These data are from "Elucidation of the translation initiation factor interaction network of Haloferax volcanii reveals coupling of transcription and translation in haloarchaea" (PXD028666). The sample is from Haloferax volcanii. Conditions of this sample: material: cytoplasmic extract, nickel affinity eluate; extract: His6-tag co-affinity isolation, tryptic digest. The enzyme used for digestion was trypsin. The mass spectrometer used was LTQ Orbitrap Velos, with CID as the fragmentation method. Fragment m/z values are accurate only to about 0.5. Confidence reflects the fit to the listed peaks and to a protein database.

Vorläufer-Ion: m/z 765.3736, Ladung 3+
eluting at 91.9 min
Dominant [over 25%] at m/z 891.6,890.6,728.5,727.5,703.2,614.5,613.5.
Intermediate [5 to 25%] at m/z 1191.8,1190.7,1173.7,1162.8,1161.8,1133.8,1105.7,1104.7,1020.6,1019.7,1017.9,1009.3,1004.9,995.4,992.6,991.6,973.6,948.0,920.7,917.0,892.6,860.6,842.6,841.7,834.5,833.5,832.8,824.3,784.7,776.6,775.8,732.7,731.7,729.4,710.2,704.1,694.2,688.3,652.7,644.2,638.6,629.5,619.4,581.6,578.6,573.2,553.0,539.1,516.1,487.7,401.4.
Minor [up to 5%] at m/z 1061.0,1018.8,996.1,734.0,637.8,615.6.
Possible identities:
1) MESDRTLSALGNEYNPDILR | 0.99
Formula: C96H156N28O35S | Intensity explained: 77% | Bonds covered: 12 of 19 | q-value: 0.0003 | Species: Haloferax volcanii | Order taken from the database: M1-E2, S3-R5, T6-L7, P16-D17, I18-R20
Identified fragments: 401.4 -> y3, 613.5 -> y5, 727.5 -> y6, 890.6 -> y7, 1019.7 -> y8, 1133.8 -> y9, 1190.7 -> y10, 652.7 -> y11^2, 731.7 -> y13^2, 1017.9 -> y18^2, 619.4 -> b5, 833.5 -> b7, 920.7 -> b8, 991.6 -> b9, 1104.7 -> b10, 553.0 -> b10^2, 1161.8 -> b11, 581.6 -> b11^2, 638.6 -> b12^2, 703.2 -> b13^2, 784.7 -> b14^2, 841.7 -> b15^2, 1173.7 -> y10-17, 694.2 -> b13-18^2, 614.5 -> y5+i, 728.5 -> y6+i, 834.5 -> b7+i, 891.6 -> y7+i, 992.6 -> b9+i, 1020.6 -> y8+i, 1105.7 -> b10+i, 1162.8 -> b11+i, 1191.8 -> y10+i